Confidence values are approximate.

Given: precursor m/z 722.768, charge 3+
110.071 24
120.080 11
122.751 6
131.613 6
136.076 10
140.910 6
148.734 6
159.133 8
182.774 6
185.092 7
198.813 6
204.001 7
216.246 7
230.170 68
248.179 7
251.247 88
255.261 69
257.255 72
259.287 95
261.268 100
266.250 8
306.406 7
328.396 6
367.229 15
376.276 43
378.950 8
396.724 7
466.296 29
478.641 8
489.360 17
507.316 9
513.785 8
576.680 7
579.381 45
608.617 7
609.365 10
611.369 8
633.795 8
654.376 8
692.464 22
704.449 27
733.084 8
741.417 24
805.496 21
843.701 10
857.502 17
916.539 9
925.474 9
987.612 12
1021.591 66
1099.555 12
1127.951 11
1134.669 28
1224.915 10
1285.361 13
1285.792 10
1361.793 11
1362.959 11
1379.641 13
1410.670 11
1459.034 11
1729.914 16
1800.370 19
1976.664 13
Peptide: (tmt)-HVIIVDDLVQTGGTLK(tmt)
ID confidence: confident
Chemical formula: C92[13C]8H170N22[15N]2O28
Calculated mass: 2165.2825 Da
Backbone bonds with an ion: 10 of 15
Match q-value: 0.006
Protein match: Ribose-phosphate pyrophosphokinase (MGAL_10B001490, A0A8B6F652)
Protein's organism: Mytilus galloprovincialis
Observed mass: 2165.282 Da
Termini: one end was not made by the enzyme
Peak annotations:
- cleaved tag, 230.170
- b7, 1021.591
- b3, 579.381
- y1, 376.276
- b2, 466.296
- b8, 1134.669
- y5, 704.449
- H immonium, 110.071
- b4, 692.464
- y6, 805.496
- y2, 489.360
- b1, 367.229
- b10, 1361.793

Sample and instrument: The analysed material came from Mytilus galloprovincialis. Sample details: run type: fraction series; material: gills; mixed conditions: control, solvent control (acetone) and TDCPP 10 µg/L at 7 and 28 days; extract: high pH reversed-phase peptide fraction; fraction: fraction 5. Digestion was done with trypsin. Recorded on LTQ Orbitrap Elite.